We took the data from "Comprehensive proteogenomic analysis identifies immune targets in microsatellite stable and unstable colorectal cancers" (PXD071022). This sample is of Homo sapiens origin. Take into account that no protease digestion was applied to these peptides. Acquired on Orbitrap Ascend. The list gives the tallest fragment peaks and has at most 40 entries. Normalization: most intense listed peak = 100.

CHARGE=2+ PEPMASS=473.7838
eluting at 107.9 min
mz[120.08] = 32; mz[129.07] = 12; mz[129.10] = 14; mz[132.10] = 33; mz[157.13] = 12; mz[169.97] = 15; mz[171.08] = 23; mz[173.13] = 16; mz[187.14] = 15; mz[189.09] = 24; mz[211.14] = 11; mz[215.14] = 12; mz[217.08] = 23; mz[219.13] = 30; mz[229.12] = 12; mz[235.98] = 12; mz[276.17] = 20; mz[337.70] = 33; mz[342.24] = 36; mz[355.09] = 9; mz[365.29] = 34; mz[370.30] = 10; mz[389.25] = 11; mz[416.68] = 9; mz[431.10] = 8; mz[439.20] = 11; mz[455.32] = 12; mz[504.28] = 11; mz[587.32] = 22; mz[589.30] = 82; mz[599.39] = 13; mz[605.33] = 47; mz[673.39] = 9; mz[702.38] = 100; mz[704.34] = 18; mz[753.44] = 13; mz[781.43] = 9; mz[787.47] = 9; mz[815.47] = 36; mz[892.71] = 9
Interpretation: TDFKIPIL
Certainty: firm
PTMs: none
Precursor error: -0.5 ppm
Bond coverage: 5 of 7
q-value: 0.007
Source protein: RAS guanyl-releasing protein 1 (RASGRP1, O95267)
Species: Homo sapiens
Measured neutral mass: 945.553 Da
Assigned peaks: b6 at 702.38; b5 at 605.33; b7 at 815.47; y3 at 342.24; y1 at 132.10; F immonium at 120.08; a2 at 189.09; b2 at 217.08; b5-H2O at 587.32; int FK at 276.17; y4 at 455.32; int FKI at 389.25; int DFKI at 504.28; int IP at 211.14; a7 at 787.47